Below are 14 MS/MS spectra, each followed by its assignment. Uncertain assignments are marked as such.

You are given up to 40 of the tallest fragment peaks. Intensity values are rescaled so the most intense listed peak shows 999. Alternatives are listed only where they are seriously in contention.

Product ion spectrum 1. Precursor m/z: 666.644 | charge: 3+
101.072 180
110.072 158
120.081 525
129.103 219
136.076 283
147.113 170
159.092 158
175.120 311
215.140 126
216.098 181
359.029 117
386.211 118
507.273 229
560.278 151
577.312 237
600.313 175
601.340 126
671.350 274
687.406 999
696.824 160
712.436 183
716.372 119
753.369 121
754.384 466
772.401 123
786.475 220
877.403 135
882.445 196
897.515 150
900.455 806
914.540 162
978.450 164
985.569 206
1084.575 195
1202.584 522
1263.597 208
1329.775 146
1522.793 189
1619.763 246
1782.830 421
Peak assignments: y1 +R 175.120, y10 1263.597, y11++ +E 696.824, y12++ +L 753.369, y13 +N 1619.763, y14 +Y 1782.830, b2 +TN 216.098, immonium Q 101.072, immonium Y 136.076
Likeliest peptide: TNYNLEIQC[Carbamidomethyl]GMIDDRR
Estimated confidence: high, 90%
Intensity explained: 21% | Backbone bonds with an ion: 6 of 15 | Observed mass: 1996.910 Da

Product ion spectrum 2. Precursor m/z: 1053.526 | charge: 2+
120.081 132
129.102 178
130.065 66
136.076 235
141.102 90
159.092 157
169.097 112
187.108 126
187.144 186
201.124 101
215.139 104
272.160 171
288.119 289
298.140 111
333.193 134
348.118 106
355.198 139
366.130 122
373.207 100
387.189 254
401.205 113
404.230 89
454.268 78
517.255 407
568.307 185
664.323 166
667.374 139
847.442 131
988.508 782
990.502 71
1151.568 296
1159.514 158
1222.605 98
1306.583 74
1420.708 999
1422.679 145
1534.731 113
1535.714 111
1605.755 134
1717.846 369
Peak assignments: y4 517.255, y5 +F 664.323, y8 +PNL 988.508, y9 +Y 1151.568, y10 +A 1222.605, y12 +PT 1420.708, y13 +N 1534.731, b2 +VS 187.108, b4 +EA 387.189, b2-H2O 169.097, b3-H2O 298.140, int. SEA 288.119, int. SEAI 401.205, immonium F 120.081, immonium Y 136.076
Likeliest peptide: VSEAIANPTAYPNLFPNMR at M+1
Estimated confidence: high, 95%
Intensity explained: 56% | Backbone bonds with an ion: 9 of 18 | Observed mass: 2105.037 Da (M+1 peak)

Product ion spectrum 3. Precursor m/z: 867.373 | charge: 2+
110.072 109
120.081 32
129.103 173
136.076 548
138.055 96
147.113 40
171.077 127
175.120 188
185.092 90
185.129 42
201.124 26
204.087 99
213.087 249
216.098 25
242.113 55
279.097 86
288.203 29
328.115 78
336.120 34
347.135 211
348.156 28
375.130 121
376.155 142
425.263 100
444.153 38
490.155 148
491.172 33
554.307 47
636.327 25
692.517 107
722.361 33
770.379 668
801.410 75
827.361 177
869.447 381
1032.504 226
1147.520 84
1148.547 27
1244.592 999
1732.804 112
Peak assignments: y1 +R 175.120, y2 +L 288.203, y3 +H 425.263, y4 +E 554.307, y6 +SE 770.379, y7 +V 869.447, y8 +Y 1032.504, y10 +PD 1244.592, b4 375.130, b5 +D 490.155, a4 347.135, int. DP-CO 185.092, int. DP 213.087, int. YD 279.097, int. DPD 328.115, int. GYD 336.120, immonium H 110.072, immonium Y 136.076
Likeliest peptide: GD[Dehydrated]GYDPDYVSEEHLR
Estimated confidence: moderate, 75%
Next best: GDGYD[Dehydrated]PDYVSEEHLR - very low, 10%
Localization is not certain.
Observed mass: 1732.731 Da

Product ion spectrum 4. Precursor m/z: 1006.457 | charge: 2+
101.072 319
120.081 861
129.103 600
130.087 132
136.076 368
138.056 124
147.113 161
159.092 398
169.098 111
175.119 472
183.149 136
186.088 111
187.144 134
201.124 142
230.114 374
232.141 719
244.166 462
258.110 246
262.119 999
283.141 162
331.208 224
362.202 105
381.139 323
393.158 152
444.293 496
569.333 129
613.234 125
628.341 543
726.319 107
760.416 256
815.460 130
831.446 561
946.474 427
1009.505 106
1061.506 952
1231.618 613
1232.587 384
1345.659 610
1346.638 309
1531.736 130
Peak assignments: y1 +R 175.119, y2 +G 232.141, y3 +V 331.208, y4 +L 444.293, y7 +C[Carbamidomethyl]GV 760.416, y8 +A 831.446, y9 +D 946.474, y10 +D 1061.506, y12 +GL 1231.618, y13 +N 1345.659, y14 +W 1531.736, b2 +FN 262.119, b3 +M 393.158, immonium F 120.081, immonium W 159.092
Likeliest peptide: FNMSWNGLDDAC[Carbamidomethyl]GVLVGR at M+1
Estimated confidence: moderate, 70%
Next best: FNMSWN[Deamidated]GLDDAC[Carbamidomethyl]GVLVGR - very low, 20%
A deamidated peptide is hard to tell from a heavier isotope of the unmodified one.
Observed mass: 2010.899 Da (M+1 peak)

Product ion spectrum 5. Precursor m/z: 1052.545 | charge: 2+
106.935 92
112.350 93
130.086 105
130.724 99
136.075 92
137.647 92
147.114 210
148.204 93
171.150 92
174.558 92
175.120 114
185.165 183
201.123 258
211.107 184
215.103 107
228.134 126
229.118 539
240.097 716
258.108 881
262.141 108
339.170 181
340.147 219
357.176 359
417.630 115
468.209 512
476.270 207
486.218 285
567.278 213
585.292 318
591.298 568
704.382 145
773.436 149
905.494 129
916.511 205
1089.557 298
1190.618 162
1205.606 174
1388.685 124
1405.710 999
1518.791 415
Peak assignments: y1 +K 147.114, y2 +D 262.141, y4 +TL 476.270, y5 +D 591.298, y6 +I 704.382, y11 1190.618, y13 +NT 1405.710, y14 +L 1518.791, b2 +EV 229.118, b4 +EQ 486.218, b5 +V 585.292, y1-NH3 130.086, y13-NH3 1388.685, b2-H2O 211.107, b3-H2O 340.147, b4-H2O 468.209, b5-H2O 567.278, a2 201.123, int. QV 228.134, int. EQ-H2O 240.097, int. EQ 258.108, int. VEQ 357.176
Likeliest peptide: EVEQVLNTTNASLIDTLDK at M+1
Estimated confidence: very high, 98%
Intensity explained: 76% | Backbone bonds with an ion: 10 of 18 | Observed mass: 2103.075 Da (M+1 peak)

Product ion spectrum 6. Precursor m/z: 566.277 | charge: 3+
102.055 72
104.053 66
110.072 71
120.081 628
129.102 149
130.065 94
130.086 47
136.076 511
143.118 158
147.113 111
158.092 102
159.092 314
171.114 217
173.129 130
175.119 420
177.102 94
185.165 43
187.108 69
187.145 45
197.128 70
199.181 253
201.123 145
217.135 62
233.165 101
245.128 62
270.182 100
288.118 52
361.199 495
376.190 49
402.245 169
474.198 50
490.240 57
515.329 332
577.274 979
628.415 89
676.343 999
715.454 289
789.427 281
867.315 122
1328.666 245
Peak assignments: y1 +R 175.119, y2 +W 361.199, y3 +E 490.240, y4 +S 577.274, y5 +V 676.343, y6 +L 789.427, b4 474.198, y1-NH3 158.092, int. VS 187.108, int. SEA 288.118, immonium E 102.055, immonium F 120.081, immonium W 159.092
Likeliest peptide: WSEAFTNALVSEWR at M+1
Estimated confidence: very high, 99%
Intensity explained: 54% | Backbone bonds with an ion: 7 of 13 | Observed mass: 1695.809 Da (M+1 peak)

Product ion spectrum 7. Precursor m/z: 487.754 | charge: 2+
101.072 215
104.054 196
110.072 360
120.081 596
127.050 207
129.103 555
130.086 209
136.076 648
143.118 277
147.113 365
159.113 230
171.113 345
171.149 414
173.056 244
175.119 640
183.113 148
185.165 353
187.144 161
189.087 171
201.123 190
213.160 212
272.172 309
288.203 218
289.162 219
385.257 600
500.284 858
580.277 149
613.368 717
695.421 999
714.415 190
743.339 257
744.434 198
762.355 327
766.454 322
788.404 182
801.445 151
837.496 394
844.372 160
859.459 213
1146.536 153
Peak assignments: y1 +R 175.119, y2 +P 272.172, y3 +L 385.257, y4 +D 500.284, y5 +L 613.368, y6 +T 714.415, y7 +S 801.445, b2 +GD 173.056
Likeliest peptide: GDSTLDLPR at M+1
Estimated confidence: very high, 99%
Intensity explained: 28% | Backbone bonds with an ion: 7 of 8 | Observed mass: 973.493 Da (M+1 peak)

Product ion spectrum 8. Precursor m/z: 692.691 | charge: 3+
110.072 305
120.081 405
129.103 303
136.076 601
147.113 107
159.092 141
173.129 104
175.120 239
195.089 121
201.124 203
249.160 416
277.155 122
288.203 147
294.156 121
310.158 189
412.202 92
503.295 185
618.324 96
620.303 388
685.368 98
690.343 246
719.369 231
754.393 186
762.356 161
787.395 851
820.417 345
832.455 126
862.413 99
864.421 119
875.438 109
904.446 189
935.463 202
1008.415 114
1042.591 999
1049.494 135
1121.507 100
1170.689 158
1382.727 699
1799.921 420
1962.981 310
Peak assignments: nothing assigned
Likeliest peptide: unidentified
Observed mass: 2075.051 Da

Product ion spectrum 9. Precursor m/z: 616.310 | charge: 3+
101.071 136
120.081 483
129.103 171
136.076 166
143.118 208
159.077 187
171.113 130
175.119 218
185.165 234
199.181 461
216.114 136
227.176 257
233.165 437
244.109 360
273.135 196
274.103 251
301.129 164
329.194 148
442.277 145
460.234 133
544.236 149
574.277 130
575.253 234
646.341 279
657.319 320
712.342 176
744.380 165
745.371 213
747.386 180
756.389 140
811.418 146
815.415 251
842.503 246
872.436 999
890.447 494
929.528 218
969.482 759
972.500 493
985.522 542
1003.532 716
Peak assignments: y6 646.341, y7 +T 747.386, y9 +PQ 972.500, b2 +GW 244.109, y1-H2O 129.103, a2 216.114, immonium Q 101.071
Likeliest peptide: GWVTSLAC[Carbamidomethyl]PQTPETATK
Estimated confidence: moderate, 75%
Observed mass: 1845.908 Da

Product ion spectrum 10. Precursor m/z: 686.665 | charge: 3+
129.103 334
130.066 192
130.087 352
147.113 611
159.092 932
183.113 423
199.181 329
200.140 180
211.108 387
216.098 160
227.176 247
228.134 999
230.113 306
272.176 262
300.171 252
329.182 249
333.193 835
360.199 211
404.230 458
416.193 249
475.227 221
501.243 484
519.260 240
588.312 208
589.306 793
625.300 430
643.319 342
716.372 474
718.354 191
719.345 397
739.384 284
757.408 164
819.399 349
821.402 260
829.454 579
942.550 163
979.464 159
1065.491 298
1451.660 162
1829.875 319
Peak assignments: nothing assigned
Likeliest peptide: unassigned
Observed mass: 2056.973 Da

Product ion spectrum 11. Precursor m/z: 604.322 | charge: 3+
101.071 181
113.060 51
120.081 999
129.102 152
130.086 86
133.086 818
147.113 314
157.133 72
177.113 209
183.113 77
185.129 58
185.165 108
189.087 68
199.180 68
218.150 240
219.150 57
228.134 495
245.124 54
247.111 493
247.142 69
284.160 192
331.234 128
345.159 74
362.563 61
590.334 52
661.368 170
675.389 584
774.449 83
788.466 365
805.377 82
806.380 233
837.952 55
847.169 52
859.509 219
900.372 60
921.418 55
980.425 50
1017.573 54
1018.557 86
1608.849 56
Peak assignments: y1 +K 147.113, y2 +A 218.150, y3 +L 331.234, y6 +AC[Propionamide]V 675.389, y7 +L 788.466, y8 +A 859.509, y10 +GT 1017.573, b3 +GAV 228.134, y1-H2O 129.102, y1-NH3 130.086, a2 101.071, int. AL-CO 157.133, int. AL 185.129, int. AC[Propionamide]V 345.159, immonium F 120.081
Likeliest peptide: GAVFGSGAFGTALAC[Propionamide]VLAK
Estimated confidence: low, 40%
Observed mass: 1809.944 Da

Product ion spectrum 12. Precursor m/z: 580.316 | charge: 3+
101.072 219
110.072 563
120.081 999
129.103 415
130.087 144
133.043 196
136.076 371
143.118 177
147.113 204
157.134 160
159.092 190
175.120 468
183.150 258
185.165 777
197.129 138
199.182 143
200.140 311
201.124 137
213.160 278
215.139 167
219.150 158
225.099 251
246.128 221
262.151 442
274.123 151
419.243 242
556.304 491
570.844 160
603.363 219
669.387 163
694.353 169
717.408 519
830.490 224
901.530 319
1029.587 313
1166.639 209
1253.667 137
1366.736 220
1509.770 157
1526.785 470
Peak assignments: y3 +RPF 419.243, y5 +AL 603.363, y6 +N 717.408, y7 +L 830.490, y8 +A 901.530, y9 +Q 1029.587, y10 +H 1166.639, y11 +S 1253.667, y12 +I 1366.736, y13 +C[Carbamidomethyl] 1526.785, b2 +VL 213.160, y13-NH3 1509.770, a2 185.165, int. IS 201.124, int. SH 225.099, int. LC[Carbamidomethyl]-CO 246.128, int. LC[Carbamidomethyl] 274.123, immonium Q 101.072, immonium H 110.072, immonium F 120.081, immonium C(cam) 133.043
Likeliest peptide: VLC[Carbamidomethyl]ISHQALNALRPF
Estimated confidence: very high, 99%
Intensity explained: 59% | Backbone bonds with an ion: 10 of 14 | Observed mass: 1737.926 Da

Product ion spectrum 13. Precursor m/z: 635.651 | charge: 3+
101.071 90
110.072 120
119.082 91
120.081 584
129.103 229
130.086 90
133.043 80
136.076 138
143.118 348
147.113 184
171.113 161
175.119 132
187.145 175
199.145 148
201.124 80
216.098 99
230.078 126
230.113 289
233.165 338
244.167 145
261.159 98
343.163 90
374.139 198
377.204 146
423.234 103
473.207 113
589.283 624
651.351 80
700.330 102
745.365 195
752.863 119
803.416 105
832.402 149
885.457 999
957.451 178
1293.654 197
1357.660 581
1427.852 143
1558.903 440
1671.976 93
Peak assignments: y1 +R 175.119, y3 +TF 423.234, y5 +ID 651.351, y7 +PH 885.457, y11 1357.660, y12++ +F 752.863, b2 +GI 171.113, y11-CH4SO 1293.654, a2 143.118, a3 244.167, int. TQ 230.113, int. PEM[Oxidation] 374.139, int. PEM[Oxidation]V 473.207, immonium Q 101.071, immonium H 110.072, immonium F 120.081
Likeliest peptide: GITQFPEM[Oxidation]VPHIDTFR at M+1
Estimated confidence: high, 90%
Intensity explained: 51% | Backbone bonds with an ion: 7 of 15 | Observed mass: 1903.931 Da (M+1 peak)

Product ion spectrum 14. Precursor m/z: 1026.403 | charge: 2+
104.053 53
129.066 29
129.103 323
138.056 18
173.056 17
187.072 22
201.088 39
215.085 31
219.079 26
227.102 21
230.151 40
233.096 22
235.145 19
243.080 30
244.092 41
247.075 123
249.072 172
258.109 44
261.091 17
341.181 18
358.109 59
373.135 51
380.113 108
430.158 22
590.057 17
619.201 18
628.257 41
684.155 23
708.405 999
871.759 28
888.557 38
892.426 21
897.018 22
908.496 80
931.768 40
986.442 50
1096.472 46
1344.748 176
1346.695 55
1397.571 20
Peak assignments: y2 +DD 249.072, y3 +M 380.113, b10 986.442, y6-H2O 619.201, b3-H2O 341.181, b12-H2O 1096.472, b15-H2O 1397.571, immonium M 104.053
Likeliest peptide: ETKPETGGGEGAGEDGAEMDD
Estimated confidence: low, 60%
Observed mass: 2050.791 Da

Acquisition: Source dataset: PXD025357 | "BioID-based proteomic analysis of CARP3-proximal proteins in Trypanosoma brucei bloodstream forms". Material from Trypanosoma brucei was analysed. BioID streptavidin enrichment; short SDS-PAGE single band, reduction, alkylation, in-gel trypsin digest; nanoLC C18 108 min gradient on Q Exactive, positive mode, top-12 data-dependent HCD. Protein digestion was performed with trypsin. Acquisition instrument: Q Exactive. Peaks come from MaxQuant's processed lists, in which most multiply charged fragments are given as 1+.